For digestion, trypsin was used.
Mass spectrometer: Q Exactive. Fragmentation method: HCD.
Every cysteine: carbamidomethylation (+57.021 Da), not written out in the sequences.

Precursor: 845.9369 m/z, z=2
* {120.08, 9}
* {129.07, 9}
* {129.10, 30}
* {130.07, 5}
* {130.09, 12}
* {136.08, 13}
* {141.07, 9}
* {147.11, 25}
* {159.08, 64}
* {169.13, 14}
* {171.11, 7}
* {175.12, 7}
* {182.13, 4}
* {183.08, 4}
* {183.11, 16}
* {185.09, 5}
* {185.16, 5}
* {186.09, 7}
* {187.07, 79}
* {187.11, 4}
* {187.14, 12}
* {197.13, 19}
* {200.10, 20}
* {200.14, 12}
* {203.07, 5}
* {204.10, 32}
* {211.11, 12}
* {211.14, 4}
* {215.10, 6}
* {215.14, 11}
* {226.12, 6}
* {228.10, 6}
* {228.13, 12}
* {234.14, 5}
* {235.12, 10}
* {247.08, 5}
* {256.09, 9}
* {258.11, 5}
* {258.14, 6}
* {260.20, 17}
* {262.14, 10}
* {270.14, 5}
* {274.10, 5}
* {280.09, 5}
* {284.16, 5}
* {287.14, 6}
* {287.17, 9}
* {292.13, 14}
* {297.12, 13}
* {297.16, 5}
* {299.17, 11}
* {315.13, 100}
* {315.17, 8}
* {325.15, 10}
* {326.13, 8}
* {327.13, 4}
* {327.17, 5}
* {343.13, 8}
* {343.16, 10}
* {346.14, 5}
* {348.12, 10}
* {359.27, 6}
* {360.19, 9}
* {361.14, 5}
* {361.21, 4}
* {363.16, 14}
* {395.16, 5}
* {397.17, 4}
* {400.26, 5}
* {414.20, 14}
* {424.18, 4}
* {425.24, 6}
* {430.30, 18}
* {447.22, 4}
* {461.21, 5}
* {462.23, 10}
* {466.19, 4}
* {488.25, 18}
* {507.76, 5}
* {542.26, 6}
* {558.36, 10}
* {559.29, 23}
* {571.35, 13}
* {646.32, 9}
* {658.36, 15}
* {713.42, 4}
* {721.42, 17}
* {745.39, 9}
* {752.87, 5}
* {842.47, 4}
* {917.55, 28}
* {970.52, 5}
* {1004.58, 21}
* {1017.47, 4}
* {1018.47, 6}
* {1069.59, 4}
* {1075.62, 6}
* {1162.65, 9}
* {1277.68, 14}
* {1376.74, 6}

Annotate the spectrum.
315.13 is b3, 187.07 is b2, 159.08 is a2, 129.10 is y1-H2O, 917.55 is y8, 147.11 is y1, 559.29 is int PVYQA, 1004.58 is y9, 200.10 is int AQ, 197.13 is int PV, 430.30 is y4, 488.25 is int PVYQ, 260.20 is y2, 721.42 is y6, 658.36 is int PVYQAV, 292.13 is int YQ, 414.20 is b4, 1277.68 is y12, 363.16 is int YQA, 169.13 is int PV-CO, 297.12 is b3-H2O, 136.08 is imm(Y), 130.09 is y1-NH3, 228.13 is int QV, 200.14 is int QV-CO, 299.17 is int AQV, 558.36 is y5, 462.23 is int VYQA, 343.16 is int QVD, 360.19 is int PVY, 1162.65 is y11, 256.09 is int DSA-H2O, 171.11 is int AV, 359.27 is y3, 215.10 is int VD, 1376.74 is y13, 1075.62 is y10, 287.14 is a3, 274.10 is int DSA, 185.09 is int SP, 361.14 is int DSAS, 203.07 is int DS, 284.16 is int SPV, 397.17 is b4-NH3, 447.22 is int SPVY, 187.11 is int VD-CO

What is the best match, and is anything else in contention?
DAQVDSASPVYQAVIK [0.99]

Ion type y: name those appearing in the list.
y1, y2, y3, y4, y5, y6, y8, y9, y10, y11, y12 and y13.

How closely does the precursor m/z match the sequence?
A theoretical m/z of 845.9360 puts the error at +1.1 ppm.

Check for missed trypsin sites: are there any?
No.

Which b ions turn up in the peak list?
b2, b3 and b4.